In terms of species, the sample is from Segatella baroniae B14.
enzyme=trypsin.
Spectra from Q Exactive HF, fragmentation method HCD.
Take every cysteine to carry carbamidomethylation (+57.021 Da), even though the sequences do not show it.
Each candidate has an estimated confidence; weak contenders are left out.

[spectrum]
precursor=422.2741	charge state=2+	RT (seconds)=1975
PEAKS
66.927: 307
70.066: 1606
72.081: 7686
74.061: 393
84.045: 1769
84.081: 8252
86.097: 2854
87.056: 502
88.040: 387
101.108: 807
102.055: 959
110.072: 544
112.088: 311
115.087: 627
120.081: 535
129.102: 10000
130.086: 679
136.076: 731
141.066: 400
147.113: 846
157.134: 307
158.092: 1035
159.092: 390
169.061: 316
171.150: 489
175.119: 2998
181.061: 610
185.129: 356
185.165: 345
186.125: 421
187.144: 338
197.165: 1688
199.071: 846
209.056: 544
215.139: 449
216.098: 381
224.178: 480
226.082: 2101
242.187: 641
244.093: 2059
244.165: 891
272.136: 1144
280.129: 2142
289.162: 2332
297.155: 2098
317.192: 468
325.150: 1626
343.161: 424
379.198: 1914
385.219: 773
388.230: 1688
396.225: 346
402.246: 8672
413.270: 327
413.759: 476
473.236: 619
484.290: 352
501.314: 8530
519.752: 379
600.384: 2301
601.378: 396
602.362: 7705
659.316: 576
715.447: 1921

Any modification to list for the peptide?
No reportable modification.

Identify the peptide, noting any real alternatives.
KITLAAAR (prob. 99%)

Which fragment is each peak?
- 74.061: immonium T
- 84.081: immonium K-NH3
- 86.097: immonium L/I
- 101.108: a1
- 112.088: immonium R-NH3
- 158.092: y1-NH3
- 175.119: y1
- 224.178: b2-H2O
- 242.187: b2
- 317.192: y3
- 388.230: y4
- 413.270: precursor-H2O 2+
- 413.759: precursor-NH3 2+
- 484.290: y5-NH3
- 501.314: y5
- 602.362: y6
- 715.447: y7

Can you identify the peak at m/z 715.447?
The identity of the m/z 715.447 peak is y7: the last 7 residues (ITLAAAR), charge 1+.

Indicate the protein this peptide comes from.
GDP-mannose 4,6-dehydratase (gmd, D8E0A1), residues 197 to 204.

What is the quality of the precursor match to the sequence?
m/z (calc) = 422.2742; error = -0.2 ppm.